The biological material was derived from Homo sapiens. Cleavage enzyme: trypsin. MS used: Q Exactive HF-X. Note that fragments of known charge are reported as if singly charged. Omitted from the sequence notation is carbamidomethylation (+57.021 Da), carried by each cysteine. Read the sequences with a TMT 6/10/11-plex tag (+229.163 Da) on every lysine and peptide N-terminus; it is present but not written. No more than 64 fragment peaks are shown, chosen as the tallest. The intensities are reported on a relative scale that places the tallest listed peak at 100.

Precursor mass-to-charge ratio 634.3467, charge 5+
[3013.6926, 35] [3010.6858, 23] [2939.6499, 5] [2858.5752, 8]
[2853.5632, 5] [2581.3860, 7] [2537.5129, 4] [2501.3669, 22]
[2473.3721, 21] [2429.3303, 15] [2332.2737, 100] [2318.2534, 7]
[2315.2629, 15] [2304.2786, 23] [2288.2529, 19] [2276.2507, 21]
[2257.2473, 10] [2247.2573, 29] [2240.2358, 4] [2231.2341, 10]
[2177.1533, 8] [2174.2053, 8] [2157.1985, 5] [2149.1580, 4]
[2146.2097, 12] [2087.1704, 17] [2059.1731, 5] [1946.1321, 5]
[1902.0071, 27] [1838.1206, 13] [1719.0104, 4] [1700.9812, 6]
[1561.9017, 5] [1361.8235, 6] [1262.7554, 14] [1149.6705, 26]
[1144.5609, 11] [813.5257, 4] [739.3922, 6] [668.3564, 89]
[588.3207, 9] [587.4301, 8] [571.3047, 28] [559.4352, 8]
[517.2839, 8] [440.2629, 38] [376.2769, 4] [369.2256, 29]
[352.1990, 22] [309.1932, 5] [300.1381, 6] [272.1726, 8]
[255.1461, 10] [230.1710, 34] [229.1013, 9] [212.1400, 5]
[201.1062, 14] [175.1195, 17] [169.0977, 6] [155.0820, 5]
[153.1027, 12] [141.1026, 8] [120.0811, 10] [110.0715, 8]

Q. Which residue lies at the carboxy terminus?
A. It is arginine (R).

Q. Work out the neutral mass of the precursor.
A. 3166.697 Da, obtained as 5 × (m/z − 1.00728).

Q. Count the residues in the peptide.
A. 27 amino acid residues.

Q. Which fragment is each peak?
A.
y1 175.1195
y2 272.1726
y3 369.2256
y4 440.2629
y5 571.3047
y6 668.3564
y7 739.3922
b3 517.2839
b4 588.3207
b7 1149.6705
b8 1262.7554
b9 1361.8235
b11 1561.9017
b16 2087.1704
b17 2174.2053
b19 2332.2737
b20 2429.3303
y2-NH3 255.1461
y3-NH3 352.1990
b12-NH3 1700.9812
b18-H2O 2257.2473
b19-NH3 2315.2629
a16 2059.1731
a17 2146.2097
a19 2304.2786
int. PA-CO 141.1026
int. PG 155.0820
int. PA 169.0977
int. PM-CO 201.1062
int. PM 229.1013
int. APM 300.1381
F immonium 120.0811
cleaved tag 230.1710

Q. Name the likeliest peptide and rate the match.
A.
1. SAEAFGKIVAERPGTNSTGPAPMAPPR	99%

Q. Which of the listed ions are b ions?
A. b3, b4, b7, b8, b9, b11, b16, b17, b19 and b20.

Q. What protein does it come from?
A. Transcription intermediary factor 1-beta (TRIM28, Q13263), residues 401 to 427.

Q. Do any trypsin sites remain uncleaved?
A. missed=1; after K7.